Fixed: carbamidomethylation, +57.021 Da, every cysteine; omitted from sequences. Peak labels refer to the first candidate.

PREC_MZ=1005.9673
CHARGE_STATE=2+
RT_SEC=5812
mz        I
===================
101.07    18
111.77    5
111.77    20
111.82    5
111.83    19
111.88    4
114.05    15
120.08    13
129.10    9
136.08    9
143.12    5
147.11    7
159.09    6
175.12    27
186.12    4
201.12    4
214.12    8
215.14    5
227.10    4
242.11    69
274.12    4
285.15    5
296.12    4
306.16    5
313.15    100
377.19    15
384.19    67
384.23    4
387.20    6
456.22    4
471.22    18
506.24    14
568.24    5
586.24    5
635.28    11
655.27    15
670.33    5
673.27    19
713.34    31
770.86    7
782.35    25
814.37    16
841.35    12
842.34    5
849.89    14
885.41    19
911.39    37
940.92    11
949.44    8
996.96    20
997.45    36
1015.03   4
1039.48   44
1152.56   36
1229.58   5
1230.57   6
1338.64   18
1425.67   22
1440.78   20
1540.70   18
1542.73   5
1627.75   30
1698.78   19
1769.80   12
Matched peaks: 175.12 y1 +R; 306.16 y2 +M; 377.19 y3 +A; 506.24 y4 +E; 635.28 y5 +E; 782.35 y6 +F; 911.39 y7 +E; 1039.48 y8 +K; 1152.56 y9 +L; 1338.64 y10 +W; 1425.67 y11 +S; 713.34 y11++; 1540.70 y12 +D; 770.86 y12++; 1627.75 y13 +S; 814.37 y13++; 1698.78 y14 +A; 849.89 y14++; 1769.80 y15 +A; 885.41 y15++; 949.44 y16++ +Q; 114.05 b1 +(+42.01)-A; 242.11 b2 +Q; 313.15 b3 +A; 384.19 b4 +A; 471.22 b5 +S; 586.24 b6 +D; 673.27 b7 +S; 1229.58 b11; 940.92 y16-NH3++; 296.12 b3-NH3; 568.24 b6-H2O; 655.27 b7-H2O; 841.35 b8-H2O; 214.12 a2; 285.15 a3; 996.96 precursor-H2O++; 997.45 precursor-NH3++; 274.12 int. SW; 387.20 int. SWL; 101.07 imm(Q); 120.08 imm(F); 159.09 imm(W); 1230.57 b11 isotope
Proposed sequence: (+42.01)-AQAASDSWLKEFEEAMR
Conf.: confident
Modified residues: acetylation on the N-terminus | Chemical formula: C87H131N23O30S | Calculated monoisotopic mass: 2009.9153 Da | Mass error: +2.4 ppm | Backbone bonds with an ion: 16 of 16 | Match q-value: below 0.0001 | Precursor neutral mass: 2009.920 Da | Order not shown by the fragments: none

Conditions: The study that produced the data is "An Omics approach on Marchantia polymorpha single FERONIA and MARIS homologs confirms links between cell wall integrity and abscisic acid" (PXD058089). The sample was prepared from Marchantia polymorpha. Recorded for this sample: run type: fraction series; material: thallus with rhizoids; pooled conditions: Tak-1, Tak-2, Mpfer-1, Mpmri-1; extract: strong cation exchange fractionation; fraction: SCX fraction 8. Proteolytic enzyme: trypsin. Peptides were fragmented with HCD and the spectra were recorded on Q Exactive Plus.